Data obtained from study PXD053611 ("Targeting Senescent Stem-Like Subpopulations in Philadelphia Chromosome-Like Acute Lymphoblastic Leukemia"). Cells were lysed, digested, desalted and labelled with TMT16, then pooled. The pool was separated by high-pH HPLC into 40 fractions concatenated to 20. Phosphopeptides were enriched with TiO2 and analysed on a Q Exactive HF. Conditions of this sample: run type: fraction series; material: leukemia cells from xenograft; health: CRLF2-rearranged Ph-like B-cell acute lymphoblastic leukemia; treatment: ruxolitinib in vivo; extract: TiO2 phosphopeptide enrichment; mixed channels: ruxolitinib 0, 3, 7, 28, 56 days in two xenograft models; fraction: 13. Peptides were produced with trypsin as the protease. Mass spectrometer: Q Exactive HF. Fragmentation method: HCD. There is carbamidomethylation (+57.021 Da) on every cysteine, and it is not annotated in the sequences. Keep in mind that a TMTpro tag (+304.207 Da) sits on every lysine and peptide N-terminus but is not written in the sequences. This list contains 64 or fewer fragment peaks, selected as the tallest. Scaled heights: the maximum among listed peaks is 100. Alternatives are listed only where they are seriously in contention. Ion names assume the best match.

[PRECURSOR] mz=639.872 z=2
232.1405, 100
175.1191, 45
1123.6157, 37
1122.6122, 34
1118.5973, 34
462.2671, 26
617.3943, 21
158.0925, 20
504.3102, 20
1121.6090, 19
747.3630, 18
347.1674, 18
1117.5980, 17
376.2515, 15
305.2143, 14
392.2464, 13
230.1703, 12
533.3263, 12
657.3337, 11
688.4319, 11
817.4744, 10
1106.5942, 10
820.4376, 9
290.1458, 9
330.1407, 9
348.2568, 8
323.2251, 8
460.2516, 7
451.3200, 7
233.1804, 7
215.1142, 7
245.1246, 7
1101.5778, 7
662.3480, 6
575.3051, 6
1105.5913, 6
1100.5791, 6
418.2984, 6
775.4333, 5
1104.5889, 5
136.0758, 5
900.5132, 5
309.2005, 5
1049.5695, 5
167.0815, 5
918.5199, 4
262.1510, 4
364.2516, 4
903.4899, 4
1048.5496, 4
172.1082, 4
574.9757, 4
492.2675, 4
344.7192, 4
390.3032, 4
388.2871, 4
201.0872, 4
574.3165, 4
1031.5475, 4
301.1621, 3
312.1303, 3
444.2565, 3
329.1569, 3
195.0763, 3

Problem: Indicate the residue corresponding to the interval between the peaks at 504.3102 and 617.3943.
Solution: That is a gap of 113.0841, so it matches leucine or isoleucine (L/I) (residue mass 113.0841).

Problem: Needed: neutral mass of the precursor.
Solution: The value is 1277.729 Da, the product of (m/z − 1.00728) and 2.

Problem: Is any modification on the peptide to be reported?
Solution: No, none to report.

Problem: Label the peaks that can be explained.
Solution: 175.1191: y1+ +R, 262.1510: y2+ +S, 462.2671: y4+ +TV, 662.3480: y6+ +AE, 775.4333: y7+ +L, 903.4899: y8+ +Q, 376.2515: b1+ +A, 504.3102: b2+ +Q, 617.3943: b3+ +L, 688.4319: b4+ +A, 817.4744: b5+ +E, 918.5199: b6+ +T, 158.0925: y1-NH3+, 245.1246: y2-NH3+, 444.2565: y4-H2O+, 900.5132: b6-H2O+, 348.2568: a1+, 305.2143: tag ion

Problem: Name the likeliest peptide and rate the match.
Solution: AQLAETVSR
Match confidence: high, 99%

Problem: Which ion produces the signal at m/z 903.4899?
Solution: That peak, m/z 903.4899, is y8+: the last 8 residues (QLAETVSR), charge 1+.

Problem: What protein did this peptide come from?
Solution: Histone deacetylase complex subunit SAP30L (Sap30l, Q5SQF8), residues 136 to 144.

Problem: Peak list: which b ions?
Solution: b1, b2, b3, b4, b5 and b6.